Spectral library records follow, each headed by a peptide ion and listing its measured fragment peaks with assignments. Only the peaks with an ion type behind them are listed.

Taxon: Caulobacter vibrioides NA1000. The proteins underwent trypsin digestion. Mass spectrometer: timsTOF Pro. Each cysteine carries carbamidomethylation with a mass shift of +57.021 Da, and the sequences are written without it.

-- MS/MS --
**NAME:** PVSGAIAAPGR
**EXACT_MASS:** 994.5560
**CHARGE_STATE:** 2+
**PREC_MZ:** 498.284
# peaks
(383.204, 3) [y4-NH3] (400.222, 9) [y9 2+] (412.221, 4) [b5]
(471.262, 11) [y5] (568.348, 11) [a7] (584.352, 4) [y6]
(596.340, 5) [b7] (712.412, 3) [y8] (799.437, 100) [y9]
(898.509, 6) [y10]
Est. probability: 0.99

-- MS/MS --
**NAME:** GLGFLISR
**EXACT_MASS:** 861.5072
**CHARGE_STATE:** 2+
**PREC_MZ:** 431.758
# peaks
(245.122, 4) [y2-NH3] (262.149, 3) [y2] (318.178, 5) [int. LGF]
(375.231, 12) [y3] (422.755, 3) [precursor-H2O 2+] (471.288, 4) [y4-NH3]
(488.319, 25) [y4] (635.390, 16) [y5] (674.399, 3) [y6-H2O]
(692.408, 100) [y6]
Est. probability: 0.99

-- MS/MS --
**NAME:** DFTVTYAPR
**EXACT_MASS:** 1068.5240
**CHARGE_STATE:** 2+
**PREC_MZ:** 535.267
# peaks
(326.185, 11) [y3-NH3] (346.139, 24) [b3-H2O] (364.153, 14) [b3]
(445.207, 22) [b4-H2O] (526.257, 13) [precursor-H2O 2+] (564.274, 11) [b5]
(607.322, 100) [y5] (688.379, 8) [y6-H2O] (706.389, 86) [y6]
(807.438, 98) [y7]
Est. probability: 0.98